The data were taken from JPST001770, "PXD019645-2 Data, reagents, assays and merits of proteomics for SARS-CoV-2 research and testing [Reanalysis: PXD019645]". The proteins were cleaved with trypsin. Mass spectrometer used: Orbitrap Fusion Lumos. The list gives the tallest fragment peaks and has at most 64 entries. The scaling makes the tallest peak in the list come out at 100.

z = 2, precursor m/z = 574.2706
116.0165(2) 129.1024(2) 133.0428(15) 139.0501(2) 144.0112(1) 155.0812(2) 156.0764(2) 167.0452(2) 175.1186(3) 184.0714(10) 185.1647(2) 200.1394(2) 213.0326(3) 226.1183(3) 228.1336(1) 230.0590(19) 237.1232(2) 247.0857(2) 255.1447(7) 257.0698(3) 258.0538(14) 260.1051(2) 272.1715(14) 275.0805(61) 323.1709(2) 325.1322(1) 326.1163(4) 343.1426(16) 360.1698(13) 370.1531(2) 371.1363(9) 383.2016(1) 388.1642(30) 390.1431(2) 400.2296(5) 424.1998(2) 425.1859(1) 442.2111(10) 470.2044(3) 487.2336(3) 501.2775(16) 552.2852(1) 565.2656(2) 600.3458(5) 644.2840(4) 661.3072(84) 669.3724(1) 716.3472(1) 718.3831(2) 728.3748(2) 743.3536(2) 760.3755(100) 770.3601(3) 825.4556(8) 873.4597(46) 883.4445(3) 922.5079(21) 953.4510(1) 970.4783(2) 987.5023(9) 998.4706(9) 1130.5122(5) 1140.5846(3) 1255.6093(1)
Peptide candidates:
1. C[+57.0215]NIVC[+57.0215]TQPR (99%)
Mods: carbamidomethylation on C1 and carbamidomethylation on C5
Calculated monoisotopic mass: 1146.5274 Da
Measured neutral mass: 1146.527 Da
Residues whose order the peaks leave open: none
Marked peaks:
133.04: a1
175.12: y1
200.14: int(NI-CO)
226.12: int(QP)
228.13: int(NI)
247.09: a2
255.14: y2-NH3
257.07: b2-H2O
258.05: b2-NH3
260.11: int(VC[+57.0215])
272.17: y2
275.08: b2
360.17: a3
370.15: b3-H2O
371.14: b3-NH3
383.20: y3-NH3
388.16: b3
390.14: int(C[+57.0215]TQ)
400.23: y3
470.20: b4-NH3
487.23: b4
501.28: y4
565.27: precursor-H2O^2+
644.28: y5-NH3
661.31: y5
743.35: y6-NH3
760.38: y6
873.46: y7
970.48: y8-NH3
987.50: y8